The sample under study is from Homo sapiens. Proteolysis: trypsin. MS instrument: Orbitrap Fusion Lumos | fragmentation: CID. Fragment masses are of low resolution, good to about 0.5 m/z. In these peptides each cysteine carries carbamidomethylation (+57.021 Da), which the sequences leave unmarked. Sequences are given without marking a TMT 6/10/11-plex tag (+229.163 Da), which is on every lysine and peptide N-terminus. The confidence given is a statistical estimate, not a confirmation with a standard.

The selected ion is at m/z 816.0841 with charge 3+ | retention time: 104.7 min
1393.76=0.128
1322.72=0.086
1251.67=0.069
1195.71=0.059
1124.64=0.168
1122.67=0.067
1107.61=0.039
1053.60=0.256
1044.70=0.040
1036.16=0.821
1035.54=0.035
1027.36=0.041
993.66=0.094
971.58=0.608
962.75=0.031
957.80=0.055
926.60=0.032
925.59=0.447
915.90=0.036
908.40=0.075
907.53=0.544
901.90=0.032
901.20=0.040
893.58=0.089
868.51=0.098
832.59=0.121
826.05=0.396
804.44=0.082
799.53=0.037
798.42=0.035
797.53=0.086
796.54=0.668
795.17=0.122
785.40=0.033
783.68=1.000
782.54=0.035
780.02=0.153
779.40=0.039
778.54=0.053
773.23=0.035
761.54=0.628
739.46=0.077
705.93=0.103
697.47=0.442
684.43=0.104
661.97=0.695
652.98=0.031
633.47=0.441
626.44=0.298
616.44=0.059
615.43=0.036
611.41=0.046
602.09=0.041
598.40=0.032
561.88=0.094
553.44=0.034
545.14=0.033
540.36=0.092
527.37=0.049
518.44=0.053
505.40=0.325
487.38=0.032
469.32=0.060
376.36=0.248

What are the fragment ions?
376.36: y1, 487.38: y2-H2O, 505.40: y2, 527.37: y6++, 553.44: b3, 561.88: b8++, 598.40: y8++, 615.43: y3-H2O, 616.44: y3-NH3, 626.44: b9++, 633.47: y3, 652.98: b10-H2O++, 661.97: b10++, 684.43: b4, 697.47: b11++, 761.54: b12++, 778.54: y4-H2O, 783.68: b5 or y11++, 796.54: y4, 797.53: y4 isotope, 826.05: b13++, 832.59: y12++, 907.53: b14++, 925.59: y5, 926.60: y5 isotope, 971.58: b15++, 993.66: b7, 1036.16: b16++, 1053.60: y6, 1107.61: y7-NH3, 1122.67: b8, 1124.64: y7, 1195.71: y8, 1251.67: b9, 1322.72: b10, 1393.76: b11

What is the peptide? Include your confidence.
1. DHAMVPLEEAAQEYQEK 0.99

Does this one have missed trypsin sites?
No missed sites.